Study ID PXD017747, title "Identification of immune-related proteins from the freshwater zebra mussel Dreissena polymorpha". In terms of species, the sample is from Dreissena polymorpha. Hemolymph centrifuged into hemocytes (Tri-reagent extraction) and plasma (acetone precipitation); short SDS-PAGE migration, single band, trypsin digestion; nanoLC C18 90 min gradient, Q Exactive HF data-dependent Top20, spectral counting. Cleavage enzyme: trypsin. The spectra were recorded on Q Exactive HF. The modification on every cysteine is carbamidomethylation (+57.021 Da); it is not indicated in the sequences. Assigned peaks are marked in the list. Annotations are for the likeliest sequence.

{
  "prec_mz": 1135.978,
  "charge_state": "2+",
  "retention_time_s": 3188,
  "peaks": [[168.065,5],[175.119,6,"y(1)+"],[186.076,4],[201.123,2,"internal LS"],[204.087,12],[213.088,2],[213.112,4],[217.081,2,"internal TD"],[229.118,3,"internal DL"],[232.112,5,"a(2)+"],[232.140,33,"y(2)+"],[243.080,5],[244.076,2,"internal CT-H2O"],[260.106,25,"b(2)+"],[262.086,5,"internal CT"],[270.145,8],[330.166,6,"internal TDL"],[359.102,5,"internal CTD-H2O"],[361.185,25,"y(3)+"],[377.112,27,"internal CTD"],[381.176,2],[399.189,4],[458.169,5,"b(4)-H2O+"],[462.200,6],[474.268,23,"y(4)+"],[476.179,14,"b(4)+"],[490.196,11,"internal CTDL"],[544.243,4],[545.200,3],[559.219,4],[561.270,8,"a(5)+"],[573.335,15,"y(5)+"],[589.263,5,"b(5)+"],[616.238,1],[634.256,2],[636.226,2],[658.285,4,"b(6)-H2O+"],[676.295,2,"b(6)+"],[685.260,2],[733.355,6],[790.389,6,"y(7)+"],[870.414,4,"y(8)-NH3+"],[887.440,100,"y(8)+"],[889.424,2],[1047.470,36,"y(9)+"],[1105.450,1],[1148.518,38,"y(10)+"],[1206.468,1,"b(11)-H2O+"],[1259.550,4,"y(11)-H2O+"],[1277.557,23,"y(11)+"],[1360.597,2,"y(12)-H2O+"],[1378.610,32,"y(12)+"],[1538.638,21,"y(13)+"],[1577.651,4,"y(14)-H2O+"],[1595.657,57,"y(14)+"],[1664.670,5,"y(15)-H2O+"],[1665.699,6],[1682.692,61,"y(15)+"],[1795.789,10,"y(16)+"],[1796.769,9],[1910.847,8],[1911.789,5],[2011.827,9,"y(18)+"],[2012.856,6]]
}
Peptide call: VCTDLSGCTETCPGCVIEGR, 99%
PTMs: only the fixed ones | Calculated mass: 2269.9436 Da | Matched intensity: 85% | Bond coverage: 16 of 19 | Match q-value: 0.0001 | From protein: Uncharacterized protein (DPMN_031324, A0A9D4RH80) | Location: 1944-1963 | Protein's organism: Dreissena polymorpha | Stretches of unproven order: V1-C2, T3-D4, G14-C15